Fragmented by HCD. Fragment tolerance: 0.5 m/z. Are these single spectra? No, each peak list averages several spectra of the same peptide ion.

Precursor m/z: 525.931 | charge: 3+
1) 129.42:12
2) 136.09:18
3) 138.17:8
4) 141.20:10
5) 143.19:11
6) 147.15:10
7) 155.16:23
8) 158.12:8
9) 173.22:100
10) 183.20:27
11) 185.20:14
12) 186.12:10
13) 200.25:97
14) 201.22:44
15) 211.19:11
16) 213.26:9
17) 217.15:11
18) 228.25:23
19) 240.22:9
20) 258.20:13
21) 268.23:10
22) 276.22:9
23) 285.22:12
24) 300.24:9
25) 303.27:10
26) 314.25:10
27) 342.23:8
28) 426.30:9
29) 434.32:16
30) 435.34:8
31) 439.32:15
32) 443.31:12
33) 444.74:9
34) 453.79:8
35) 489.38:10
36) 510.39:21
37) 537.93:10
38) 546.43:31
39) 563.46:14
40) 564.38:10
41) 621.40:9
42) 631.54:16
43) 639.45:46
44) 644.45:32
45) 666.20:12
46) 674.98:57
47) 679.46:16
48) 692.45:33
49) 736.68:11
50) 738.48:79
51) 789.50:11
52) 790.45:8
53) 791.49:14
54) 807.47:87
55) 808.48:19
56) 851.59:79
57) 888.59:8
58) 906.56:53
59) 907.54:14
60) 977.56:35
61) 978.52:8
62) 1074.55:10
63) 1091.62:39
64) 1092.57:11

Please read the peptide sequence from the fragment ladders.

Since the precursor at m/z 525.931 has charge 3+, its neutral mass is 1574.771 Da.

The y ladder begins at 19.018 (water plus a proton) and is read from the C-terminus:
y1 147.15: +128.13 = K/Q
y2 303.27: +156.12 = R
y3 434.32: +131.05 = M
y4 563.46: +129.14 = E
y5 692.45: +128.99 = E
y6 807.47: +115.02 = D
y7 906.56: +99.09 = V
y8 977.56: +71.00 = A
y9 1091.62: +114.06 = N
The gap from the last y ion to the whole peptide (MH+) is 484.16, which corresponds to a gap (residues unknown)

What the steps support is (484.16 Da)NAVDEEMR(K/Q); they leave the rest open.

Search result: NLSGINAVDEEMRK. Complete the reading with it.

484.16: NLSGI, 484.265 by calculation
The peptide's calculated mass is 1574.772 Da.

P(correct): 99%
Peak annotations: 147.15 y1, 158.12 b3++, 200.25 a2, 211.19 b2-NH3, 228.25 b2, 303.27 y2, 434.32 y3, 453.79 y7++, 489.38 y8++, 546.43 y9++, 563.46 y4, 631.54 y11++, 674.98 y12++, 692.45 y5, 789.50 y6-H2O, 807.47 y6, 808.48 y6 iso1, 888.59 y7-H2O, 906.56 y7, 907.54 y7 iso1, 977.56 y8, 978.52 y8 iso1, 1074.55 y9-NH3, 1091.62 y9, 1092.57 y9 iso1